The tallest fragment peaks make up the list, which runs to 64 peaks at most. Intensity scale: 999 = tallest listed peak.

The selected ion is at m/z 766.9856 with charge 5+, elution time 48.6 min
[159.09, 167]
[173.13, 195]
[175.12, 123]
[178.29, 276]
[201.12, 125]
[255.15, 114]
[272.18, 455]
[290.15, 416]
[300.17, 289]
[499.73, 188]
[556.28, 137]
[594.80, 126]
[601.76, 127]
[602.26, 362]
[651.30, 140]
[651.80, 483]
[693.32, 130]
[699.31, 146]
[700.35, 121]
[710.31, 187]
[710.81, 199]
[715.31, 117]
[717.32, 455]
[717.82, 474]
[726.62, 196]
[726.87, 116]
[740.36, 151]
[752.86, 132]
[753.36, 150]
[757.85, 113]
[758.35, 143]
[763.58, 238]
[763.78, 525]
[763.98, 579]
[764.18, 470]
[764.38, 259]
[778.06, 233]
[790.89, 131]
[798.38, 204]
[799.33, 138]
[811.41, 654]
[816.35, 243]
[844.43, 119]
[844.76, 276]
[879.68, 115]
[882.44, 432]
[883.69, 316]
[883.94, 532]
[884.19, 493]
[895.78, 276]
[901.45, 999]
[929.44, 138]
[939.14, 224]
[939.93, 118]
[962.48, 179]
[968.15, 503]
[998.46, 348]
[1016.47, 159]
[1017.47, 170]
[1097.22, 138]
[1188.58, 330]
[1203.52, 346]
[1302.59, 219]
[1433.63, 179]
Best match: WLNEGDTISIGNVTLQVLHC(+57.02)PGHTPGHVVFFDDR
Match probability: 90%
Modified residues: carbamidomethylation on C20; Share of listed intensity explained: 54%; Protein: Hydroxyacylglutathione hydrolase GloC (gloC, P75849); Location: 110-143; Taxon: Escherichia coli; Precursor neutral mass: 3829.892 Da
Peak identities:
y24³⁺ 901.45
y21³⁺ 811.41
precursor-NH3⁵⁺ 2nd isotope 763.98
precursor-NH3⁵⁺ isotope 763.78
y26³⁺ 968.15
precursor-NH3⁵⁺ 3rd isotope 764.18
a2 272.18
y23³⁺ 882.44
y2 290.15
b9-H2O 998.46
y10 1188.58
b2 300.17
y22³⁺ isotope 844.76
b7 816.35
precursor-NH3⁵⁺ 763.58
y25³⁺ 939.14
y6 798.38
internal IS-CO 173.13
b9 isotope 1017.47
imm(W) 159.09
b9 1016.47
y5 699.31
b8 929.44
b7-NH3 799.33
y14²⁺ 790.89
y10²⁺ 594.80
internal IS 201.12
y1 175.12
y22³⁺ 844.43
b6 715.31

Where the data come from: Derived from Escherichia coli. Whole-cell cross-linking of E. coli, RpoB pull-down, digestion, peptide size-exclusion chromatography fractionation; LC-MS/MS on Orbitrap Fusion Lumos. Sample conditions: fraction: peptide SEC fraction 6. Digested with trypsin. Note that the data were acquired on Orbitrap Fusion Lumos with HCD fragmentation.